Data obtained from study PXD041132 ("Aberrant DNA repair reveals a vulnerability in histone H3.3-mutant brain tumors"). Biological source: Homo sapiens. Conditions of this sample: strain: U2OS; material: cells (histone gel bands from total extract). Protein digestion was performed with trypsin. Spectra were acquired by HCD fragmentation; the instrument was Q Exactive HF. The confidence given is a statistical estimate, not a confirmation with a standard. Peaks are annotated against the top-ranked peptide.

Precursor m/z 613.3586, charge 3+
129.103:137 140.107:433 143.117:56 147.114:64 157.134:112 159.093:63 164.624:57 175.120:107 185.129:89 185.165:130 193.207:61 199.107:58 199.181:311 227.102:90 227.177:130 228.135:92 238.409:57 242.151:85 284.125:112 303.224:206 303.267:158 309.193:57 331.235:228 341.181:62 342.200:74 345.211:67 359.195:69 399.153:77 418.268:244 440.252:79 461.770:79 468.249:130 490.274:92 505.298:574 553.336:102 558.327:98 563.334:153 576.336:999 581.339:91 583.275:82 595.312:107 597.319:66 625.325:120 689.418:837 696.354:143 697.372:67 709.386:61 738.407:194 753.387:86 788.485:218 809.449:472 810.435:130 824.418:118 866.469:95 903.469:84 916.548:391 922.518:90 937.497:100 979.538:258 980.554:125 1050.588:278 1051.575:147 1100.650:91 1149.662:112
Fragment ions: y1-H2O = 129.103; y1 = 147.114; int LA-CO = 157.134; int LA = 185.129; int PE-CO = 199.107; a2 = 199.181; int PE = 227.102; b2 = 227.177; int GAV = 228.135; int GLA = 242.151; int PEG = 284.125; y2 = 331.235; int SSK(prop)-H2O = 341.181; b3 = 342.200; y6^2 = 345.211; int SSK(prop) = 359.195; int DPEG = 399.153; y3 = 418.268; int PEGLA = 468.249; y4 = 505.298; y5-H2O = 558.327; y5 = 576.336; b6 = 625.325; y6 = 689.418; b7 = 738.407; y7 = 788.485; b8 = 809.449; y9 = 916.548; b9 = 922.518; b10 = 979.538; b11 = 1050.588; y11 = 1100.650; b12 = 1149.662
Likeliest peptide: ILDPEGLALGAVIASSK(prop)K, probability 90%
Mods: propionylation on K17; Elemental formula: C83H144N20O26; Precursor error: -1.1 ppm; Share of listed intensity explained: 67%; Backbone bonds with an ion: 14 of 17; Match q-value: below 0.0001; Protein: pre-rRNA 2'-O-ribose RNA methyltransferase FTSJ3 (FTSJ3, Q8IY81); Location: 662-679; Organism: Homo sapiens; Observed mass: 1837.054 Da; Order not fixed by the main ion series: P4-G6